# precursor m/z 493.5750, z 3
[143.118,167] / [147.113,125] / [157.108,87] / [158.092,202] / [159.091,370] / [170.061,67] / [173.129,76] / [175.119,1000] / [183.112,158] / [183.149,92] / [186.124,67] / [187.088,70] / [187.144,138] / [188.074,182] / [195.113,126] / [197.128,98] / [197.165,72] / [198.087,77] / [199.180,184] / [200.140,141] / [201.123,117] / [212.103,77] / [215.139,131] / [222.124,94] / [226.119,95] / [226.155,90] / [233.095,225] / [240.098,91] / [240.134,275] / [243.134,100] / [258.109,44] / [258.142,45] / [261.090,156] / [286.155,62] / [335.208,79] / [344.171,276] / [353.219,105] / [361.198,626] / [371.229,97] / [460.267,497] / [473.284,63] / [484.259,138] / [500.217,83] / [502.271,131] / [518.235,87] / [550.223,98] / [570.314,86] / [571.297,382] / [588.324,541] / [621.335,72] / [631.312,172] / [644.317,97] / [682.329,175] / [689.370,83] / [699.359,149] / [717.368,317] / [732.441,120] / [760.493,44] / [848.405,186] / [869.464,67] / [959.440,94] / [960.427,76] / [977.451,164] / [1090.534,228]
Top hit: MEKLEMEQVWR
Confidence: confident
Chemical formula: C64H103N17O19S2; Calculated monoisotopic mass: 1477.7058 Da; Protein: Alpha-mannosidase (MAN2B1, A0A3Q2L4I6); Protein positions: 231-241; Observed mass: 1477.703 Da; Order not fixed by the main ion series: M1-E2
Ion assignments:
| m/z | ion |
|---|---|
| 175.119 | y1 +R |
| 361.198 | y2 +W |
| 460.267 | y3 +V |
| 588.324 | y4 +Q |
| 717.368 | y5 +E |
| 848.405 | y6 +M |
| 977.451 | y7 +E |
| 1090.534 | y8 +L |
| 261.090 | b2 +ME |
| 502.271 | b4 +KL |
| 631.312 | b5 +E |
| 157.108 | y1-H2O |
| 158.092 | y1-NH3 |
| 344.171 | y2-NH3 |
| 222.124 | y3-NH3++ |
| 570.314 | y4-H2O |
| 571.297 | y4-NH3 |
| 286.155 | y4-NH3++ |
| 699.359 | y5-H2O |
| 959.440 | y7-H2O |
| 960.427 | y7-NH3 |
| 484.259 | b4-H2O |
| 233.095 | a2 |
| 215.139 | int. LE-CO |
| 240.098 | int. EQ-H2O |
| 243.134 | int. LE |
| 258.109 | int. EQ |
| 353.219 | int. EKL-H2O |
| 371.229 | int. EKL |
| 159.091 | imm W |

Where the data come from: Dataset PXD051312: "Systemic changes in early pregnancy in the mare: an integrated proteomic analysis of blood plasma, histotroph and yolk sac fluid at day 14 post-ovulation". The sample derives from Equus caballus. The proteins underwent trypsin digestion. Peptides were fragmented with HCD.